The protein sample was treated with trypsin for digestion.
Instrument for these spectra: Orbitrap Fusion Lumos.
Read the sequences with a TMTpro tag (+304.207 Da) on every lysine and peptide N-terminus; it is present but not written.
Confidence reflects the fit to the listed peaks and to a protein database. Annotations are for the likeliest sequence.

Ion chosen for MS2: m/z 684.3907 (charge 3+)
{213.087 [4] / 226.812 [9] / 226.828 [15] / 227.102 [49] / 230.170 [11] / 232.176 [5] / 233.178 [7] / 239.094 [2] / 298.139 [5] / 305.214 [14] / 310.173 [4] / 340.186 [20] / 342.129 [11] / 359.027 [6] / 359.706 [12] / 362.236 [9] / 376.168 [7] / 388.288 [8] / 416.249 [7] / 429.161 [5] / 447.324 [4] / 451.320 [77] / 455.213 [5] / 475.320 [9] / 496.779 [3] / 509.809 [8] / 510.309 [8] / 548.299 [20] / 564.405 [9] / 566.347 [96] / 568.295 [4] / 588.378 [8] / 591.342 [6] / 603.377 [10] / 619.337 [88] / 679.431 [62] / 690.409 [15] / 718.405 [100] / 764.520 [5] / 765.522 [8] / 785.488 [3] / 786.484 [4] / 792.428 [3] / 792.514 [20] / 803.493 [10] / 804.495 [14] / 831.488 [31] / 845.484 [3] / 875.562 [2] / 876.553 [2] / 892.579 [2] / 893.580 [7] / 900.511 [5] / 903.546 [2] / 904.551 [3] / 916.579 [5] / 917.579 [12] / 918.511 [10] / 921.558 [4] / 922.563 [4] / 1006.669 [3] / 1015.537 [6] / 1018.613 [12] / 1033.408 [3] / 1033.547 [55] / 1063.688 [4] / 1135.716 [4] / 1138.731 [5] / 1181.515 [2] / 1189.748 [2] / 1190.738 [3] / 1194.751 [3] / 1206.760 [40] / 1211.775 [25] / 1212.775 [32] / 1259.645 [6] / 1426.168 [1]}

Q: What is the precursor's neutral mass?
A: 2050.150 Da, from (m/z − 1.00728) × 3.

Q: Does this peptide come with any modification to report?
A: The answer is no.

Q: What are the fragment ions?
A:
m/z 718.405: b5
m/z 566.347: y2
m/z 619.337: b4
m/z 451.320: y1
m/z 679.431: y3
m/z 1033.547: b8
m/z 227.102: internal-PE
m/z 831.488: b6
m/z 792.514: y4
m/z 340.186: internal-PEL
m/z 548.299: b3
m/z 305.214: whole tag
m/z 1018.613: y6
m/z 342.129: internal-DPE
m/z 362.236: b1
m/z 510.309: y6(2+) 13C
m/z 509.809: y6(2+)
m/z 1015.537: b8-H2O
m/z 591.342: a4
m/z 1259.645: b10
m/z 900.511: b7-H2O
m/z 455.213: internal-DPEL
m/z 429.161: internal-SDPE
m/z 568.295: internal-PELLD
m/z 922.563: y5 13C
m/z 213.087: internal-DP
m/z 921.558: y5
m/z 903.546: y5-H2O

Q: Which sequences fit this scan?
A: GGEAVLSDPELLDK
ID confidence: 99%
Could also be: -
Looks chimeric with: GIQSLLK/2 at m/z 683.95, with b2 475.320, y2 564.405, b3 603.377, b4 690.409, y4 764.520, b5 803.493, y5 892.579, b6 916.579